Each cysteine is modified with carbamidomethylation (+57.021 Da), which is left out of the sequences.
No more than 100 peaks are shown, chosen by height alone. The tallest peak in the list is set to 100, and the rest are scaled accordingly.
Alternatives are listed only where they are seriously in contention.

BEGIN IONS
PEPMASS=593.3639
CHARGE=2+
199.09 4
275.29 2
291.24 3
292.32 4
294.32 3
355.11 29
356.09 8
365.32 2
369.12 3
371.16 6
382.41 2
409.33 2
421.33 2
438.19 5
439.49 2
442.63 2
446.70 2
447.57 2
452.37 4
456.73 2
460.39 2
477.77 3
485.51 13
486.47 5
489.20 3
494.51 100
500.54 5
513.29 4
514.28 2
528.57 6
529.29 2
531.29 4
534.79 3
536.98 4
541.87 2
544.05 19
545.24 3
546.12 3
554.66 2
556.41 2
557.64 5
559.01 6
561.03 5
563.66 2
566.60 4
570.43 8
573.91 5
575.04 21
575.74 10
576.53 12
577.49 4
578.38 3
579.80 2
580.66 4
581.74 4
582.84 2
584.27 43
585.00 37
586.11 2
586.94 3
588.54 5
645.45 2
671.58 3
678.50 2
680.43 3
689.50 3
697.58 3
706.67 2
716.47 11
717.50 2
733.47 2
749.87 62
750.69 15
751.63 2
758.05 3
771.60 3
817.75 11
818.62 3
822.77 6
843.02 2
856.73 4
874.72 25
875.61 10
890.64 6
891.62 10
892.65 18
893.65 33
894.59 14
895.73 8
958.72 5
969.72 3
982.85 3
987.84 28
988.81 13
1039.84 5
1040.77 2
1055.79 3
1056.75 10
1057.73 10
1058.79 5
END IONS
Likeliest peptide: VVLGTKPSLSGK (confidence 99%)
Modifications: none
Monoisotopic mass: 1184.7129 Da
Precursor mass error: +0.3 ppm
Explained intensity: 37%
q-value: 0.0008
Neutral mass: 1184.713 Da
Order not shown by the fragments: P7-S10
Fragment matches:
588.54	y6
716.47	y7 +K
817.75	y8 +T
874.72	y9 +G
987.84	y10 +L
494.51	y10(2+)
544.05	y11(2+) +V
982.85	b10
1039.84	b11 +G
856.73	y9-H2O
969.72	y10-H2O
485.51	y10-H2O(2+)
294.32	b3-H2O
580.66	b6-H2O
584.27	p-H2O(2+)
717.50	y7 13C
818.62	y8 13C
875.61	y9 13C
988.81	y10 13C
1040.77	b11 13C

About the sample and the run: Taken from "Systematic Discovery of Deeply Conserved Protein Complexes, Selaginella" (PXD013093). The sample material stems from Selaginella moellendorffii. The sample: run type: fraction series; material: green tissue; extract: native protein extract, size exclusion chromatography; fraction: SEC fraction 33. Proteolysis: trypsin. The peptides were measured on Orbitrap Fusion Lumos. Expect fragment mass errors of up to 0.5 m/z.